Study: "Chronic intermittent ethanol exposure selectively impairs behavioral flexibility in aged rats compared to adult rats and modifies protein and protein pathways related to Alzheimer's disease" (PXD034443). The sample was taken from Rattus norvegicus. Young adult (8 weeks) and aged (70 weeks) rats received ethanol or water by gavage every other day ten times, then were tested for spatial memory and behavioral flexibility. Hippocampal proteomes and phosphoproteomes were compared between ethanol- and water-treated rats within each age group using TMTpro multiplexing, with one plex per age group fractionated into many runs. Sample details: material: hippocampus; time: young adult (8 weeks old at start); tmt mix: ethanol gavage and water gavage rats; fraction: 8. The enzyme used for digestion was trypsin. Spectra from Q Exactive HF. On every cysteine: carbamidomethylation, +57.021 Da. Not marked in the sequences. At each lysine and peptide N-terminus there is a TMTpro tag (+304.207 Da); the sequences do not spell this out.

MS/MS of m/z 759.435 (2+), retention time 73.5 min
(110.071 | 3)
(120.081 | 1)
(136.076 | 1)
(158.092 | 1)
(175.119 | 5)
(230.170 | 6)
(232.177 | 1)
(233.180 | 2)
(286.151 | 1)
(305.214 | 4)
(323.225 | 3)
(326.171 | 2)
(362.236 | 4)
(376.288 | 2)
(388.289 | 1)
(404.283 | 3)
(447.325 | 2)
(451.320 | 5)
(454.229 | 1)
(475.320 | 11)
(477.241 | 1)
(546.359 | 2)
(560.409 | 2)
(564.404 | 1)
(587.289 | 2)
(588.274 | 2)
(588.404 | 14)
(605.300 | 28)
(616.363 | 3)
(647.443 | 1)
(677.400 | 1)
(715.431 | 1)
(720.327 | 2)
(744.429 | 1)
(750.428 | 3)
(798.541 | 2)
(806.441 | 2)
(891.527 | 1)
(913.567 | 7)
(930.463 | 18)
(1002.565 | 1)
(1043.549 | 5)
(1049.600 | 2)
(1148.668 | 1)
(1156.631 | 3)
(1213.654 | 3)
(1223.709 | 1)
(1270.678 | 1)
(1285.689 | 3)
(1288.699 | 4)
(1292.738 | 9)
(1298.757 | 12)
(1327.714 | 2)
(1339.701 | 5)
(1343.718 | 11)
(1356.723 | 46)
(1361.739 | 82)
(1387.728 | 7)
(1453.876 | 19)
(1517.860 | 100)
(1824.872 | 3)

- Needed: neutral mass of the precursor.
  1516.855 Da = 2 × (m/z − 1.00728).

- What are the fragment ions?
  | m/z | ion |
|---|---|
| 158.092 | y1-NH3 |
| 175.119 | y1 |
| 286.151 | y3-NH3 |
| 305.214 | whole tag |
| 326.171 | internal PLD |
| 362.236 | b1 |
| 447.325 | a2 |
| 454.229 | internal PLDQ |
| 475.320 | b2 |
| 477.241 | y5 |
| 560.409 | a3 |
| 587.289 | y6-H2O |
| 588.274 | y6-NH3 |
| 588.404 | b3 |
| 605.300 | y6 |
| 720.327 | y7 |
| 750.428 | precursor-H2O++ |
| 798.541 | b5 |
| 913.567 | b6 |
| 930.463 | y9 |
| 1043.549 | y10 |
| 1156.631 | y11 |
| 1517.860 | precursor |

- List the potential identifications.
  {"GLLPLDQSSGAR": "99%"}

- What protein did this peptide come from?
  Type II inositol 1,4,5-trisphosphate 5-phosphatase (Inpp5b, D4A2N2), residues 271 to 282.

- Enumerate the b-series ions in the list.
  b1, b2, b3, b5 and b6.

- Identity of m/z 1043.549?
  That peak, m/z 1043.549, is y10: the last 10 residues (LPLDQSSGAR), charge 1+.